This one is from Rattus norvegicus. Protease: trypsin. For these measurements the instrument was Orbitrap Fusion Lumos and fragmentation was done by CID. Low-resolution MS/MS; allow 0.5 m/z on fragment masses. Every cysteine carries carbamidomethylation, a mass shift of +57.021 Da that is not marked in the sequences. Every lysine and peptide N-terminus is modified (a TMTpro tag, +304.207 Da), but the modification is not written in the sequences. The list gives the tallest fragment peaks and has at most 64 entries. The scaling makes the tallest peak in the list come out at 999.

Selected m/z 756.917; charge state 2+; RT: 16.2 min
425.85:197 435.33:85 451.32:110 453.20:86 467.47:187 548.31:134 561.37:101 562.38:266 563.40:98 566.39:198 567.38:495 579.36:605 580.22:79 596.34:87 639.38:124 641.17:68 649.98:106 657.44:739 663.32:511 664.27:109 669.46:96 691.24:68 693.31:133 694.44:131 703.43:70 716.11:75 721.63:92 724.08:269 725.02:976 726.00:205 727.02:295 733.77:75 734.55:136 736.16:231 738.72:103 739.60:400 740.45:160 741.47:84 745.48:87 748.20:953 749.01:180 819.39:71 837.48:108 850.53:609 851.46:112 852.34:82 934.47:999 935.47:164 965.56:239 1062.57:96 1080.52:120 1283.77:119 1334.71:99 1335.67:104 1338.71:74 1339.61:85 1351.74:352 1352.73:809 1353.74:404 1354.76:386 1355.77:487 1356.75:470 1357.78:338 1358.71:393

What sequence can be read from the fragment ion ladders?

The precursor, m/z 756.917 with charge state 2+, has neutral mass 1511.819 Da.

Reading the y ions from the C-terminus, with water plus a proton (19.018) as the start:
y1 451.32: +432.30 = K(+304.21)
y2 579.36: +128.04 = Q
y3 694.44: +115.08 = D
y4 850.53: +156.09 = R
y5 965.56: +115.03 = D
From the last y ion to the whole peptide (MH+): 547.27 = perhaps D + Q, or E + N, or G + W, or R + S, after taking off the terminal +304.21 (order unknown)

b ladder as read from the N-terminus, with a proton (1.007) as the base:
b2 548.31: +547.30 = perhaps D + Q, or E + N, or G + W, or R + S, after taking off the terminal +304.21 (order unknown)
b3 663.32: +115.01 = D
b4 819.39: +156.07 = R
b5 934.47: +115.08 = D
b6 1062.57: +128.10 = Q
From the last b ion to the whole peptide (MH+, less water): 432.25 = K(+304.21)

Reading, N- to C-terminus: <547.30>DRDQK (unresolved stretches are given as masses).

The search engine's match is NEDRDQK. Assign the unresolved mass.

547.30: [TMTpro]-NE, 547.293 by calculation
Whole peptide: calculated 1511.819 Da, measured 1511.819.

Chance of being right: 98%
Interpreted peaks:
- b(5), 934.47
- precursor-H2O²⁺, 748.20
- y(4), 850.53
- y(2), 579.36
- b(3), 663.32
- y(2)-NH3, 562.38
- y(5), 965.56
- y(4)²⁺, 425.85
- b(5) M+1, 935.47
- b(2), 548.31
- y(3), 694.44
- y(4) M+1, 851.46
- y(1), 451.32
- b(3) M+1, 664.27
- y(2)-H2O, 561.37
- y(2)-NH3 M+1, 563.40
- b(6), 1062.57
- y(2) M+1, 580.22
- b(4), 819.39